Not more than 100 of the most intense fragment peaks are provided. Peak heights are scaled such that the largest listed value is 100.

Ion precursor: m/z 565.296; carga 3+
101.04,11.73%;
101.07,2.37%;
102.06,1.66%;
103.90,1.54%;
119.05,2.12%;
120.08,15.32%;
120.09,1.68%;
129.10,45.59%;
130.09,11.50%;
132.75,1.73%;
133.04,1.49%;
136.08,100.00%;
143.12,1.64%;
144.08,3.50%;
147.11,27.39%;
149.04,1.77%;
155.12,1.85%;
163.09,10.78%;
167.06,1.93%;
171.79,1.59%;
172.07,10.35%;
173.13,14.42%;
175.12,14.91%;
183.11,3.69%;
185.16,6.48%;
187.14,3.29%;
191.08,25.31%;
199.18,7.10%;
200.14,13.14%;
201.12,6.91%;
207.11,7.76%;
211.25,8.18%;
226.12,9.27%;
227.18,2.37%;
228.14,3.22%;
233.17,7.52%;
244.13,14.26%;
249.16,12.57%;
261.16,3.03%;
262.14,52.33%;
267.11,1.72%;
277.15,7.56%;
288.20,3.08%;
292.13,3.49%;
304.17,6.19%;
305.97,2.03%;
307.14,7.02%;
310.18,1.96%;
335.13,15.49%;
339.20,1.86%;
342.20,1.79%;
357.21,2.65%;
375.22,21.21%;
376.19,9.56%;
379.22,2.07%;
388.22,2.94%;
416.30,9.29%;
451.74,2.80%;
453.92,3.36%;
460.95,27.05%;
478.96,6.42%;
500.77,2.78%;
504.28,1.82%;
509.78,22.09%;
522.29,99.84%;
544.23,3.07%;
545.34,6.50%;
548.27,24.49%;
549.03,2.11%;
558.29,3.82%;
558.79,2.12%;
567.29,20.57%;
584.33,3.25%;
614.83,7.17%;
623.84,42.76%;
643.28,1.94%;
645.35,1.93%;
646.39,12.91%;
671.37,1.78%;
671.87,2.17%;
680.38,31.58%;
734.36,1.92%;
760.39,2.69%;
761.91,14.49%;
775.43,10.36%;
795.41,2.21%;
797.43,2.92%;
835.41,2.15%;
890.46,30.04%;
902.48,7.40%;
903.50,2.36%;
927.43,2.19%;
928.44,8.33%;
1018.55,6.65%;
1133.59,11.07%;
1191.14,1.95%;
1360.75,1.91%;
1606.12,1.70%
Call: [+43.0058]-GAYLLDKDETEKIR (80%) / something else (20%)
Peak labels: 175.12 y1; 288.20 y2; 416.30 y3; 545.34 y4; 646.39 y5; 775.43 y6; 388.22 y6^2; 890.46 y7; 1018.55 y8; 509.78 y8^2; 1133.59 y9; 567.29 y9^2; 623.84 y10^2; 680.38 y11^2; 453.92 y11^3; 761.91 y12^2; 797.43 y13^2; 101.04 b1; 172.07 b2; 335.13 b3; 760.39 b13^2; 200.14 y3-NH3^2; 379.22 y6-H2O^2; 500.77 y8-H2O^2; 558.29 y9-H2O^2; 558.79 y9-NH3^2; 614.83 y10-H2O^2; 671.37 y11-H2O^2; 671.87 y11-NH3^2; 144.08 a2; 307.14 a3; 199.18 int. LL-CO; 227.18 int. LL; 244.13 int. DK; 249.16 int. YL-CO; 277.15 int. YL; 342.20 int. LLD; 357.21 int. LDK; 102.06 E immonium; 136.08 Y immonium

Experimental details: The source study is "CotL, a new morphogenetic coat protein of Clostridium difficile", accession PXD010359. The sample analysed here came from Clostridioides difficile 630. Spore protein pellets in 8 M urea/100 mM NH4HCO3, sonicated, reduced (TCEP), alkylated (iodoacetamide), digested with Lys-C then trypsin, C18 desalted; nLC-1000 coupled to Q Exactive HF, DDA. Recorded for this sample: strain: 630; material: spores; extract: total spore proteins, urea 8 M. Proteins were cut into peptides with trypsin. MS2 spectra: HCD, acquired on Q Exactive HF.